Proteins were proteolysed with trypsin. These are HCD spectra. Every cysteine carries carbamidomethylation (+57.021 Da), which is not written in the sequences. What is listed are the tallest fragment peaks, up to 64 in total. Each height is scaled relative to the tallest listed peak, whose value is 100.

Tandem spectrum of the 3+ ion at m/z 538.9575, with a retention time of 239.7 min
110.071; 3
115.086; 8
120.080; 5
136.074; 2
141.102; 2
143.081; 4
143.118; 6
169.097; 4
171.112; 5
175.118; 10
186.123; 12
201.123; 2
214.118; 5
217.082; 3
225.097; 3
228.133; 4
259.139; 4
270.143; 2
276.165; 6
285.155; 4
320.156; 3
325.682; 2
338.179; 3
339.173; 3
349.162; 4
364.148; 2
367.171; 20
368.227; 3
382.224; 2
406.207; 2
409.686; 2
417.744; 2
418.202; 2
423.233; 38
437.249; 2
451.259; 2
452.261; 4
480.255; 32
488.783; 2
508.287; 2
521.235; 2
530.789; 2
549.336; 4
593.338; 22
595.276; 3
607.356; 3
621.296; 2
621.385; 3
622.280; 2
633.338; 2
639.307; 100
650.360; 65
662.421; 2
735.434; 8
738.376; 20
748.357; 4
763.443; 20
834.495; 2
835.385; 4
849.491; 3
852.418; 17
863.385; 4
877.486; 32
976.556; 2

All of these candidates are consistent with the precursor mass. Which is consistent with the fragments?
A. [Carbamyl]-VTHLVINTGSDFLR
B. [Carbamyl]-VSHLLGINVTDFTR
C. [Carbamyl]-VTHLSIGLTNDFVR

Best fit: B

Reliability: secure
Peak identities: 175.118 y1 | 276.165 y2 | 423.233 y3 | 639.307 y5 | 320.156 y5++ | 738.376 y6 | 852.418 y7 | 143.081 b1 | 367.171 b3 | 480.255 b4 | 593.338 b5 | 650.360 b6 | 325.682 b6++ | 763.443 b7 | 382.224 b7++ | 877.486 b8 | 976.556 b9 | 488.783 b9++ | 259.139 y2-NH3 | 406.207 y3-NH3 | 521.235 y4-NH3 | 621.296 y5-H2O | 622.280 y5-NH3 | 835.385 y7-NH3 | 418.202 y7-NH3++ | 349.162 b3-H2O | 530.789 b10-NH3++ | 115.086 a1 | 339.173 a3 | 452.261 a4 | 849.491 a8 | 143.118 int. LG-CO | 171.112 int. LG | 186.123 int. NV-CO | 201.123 int. VT | 214.118 int. NV | 217.082 int. TD | 225.097 int. SH | 228.133 int. IN | 285.155 int. GIN | 338.179 int. SHL | 364.148 int. TDF | 110.071 immonium H | 120.080 immonium F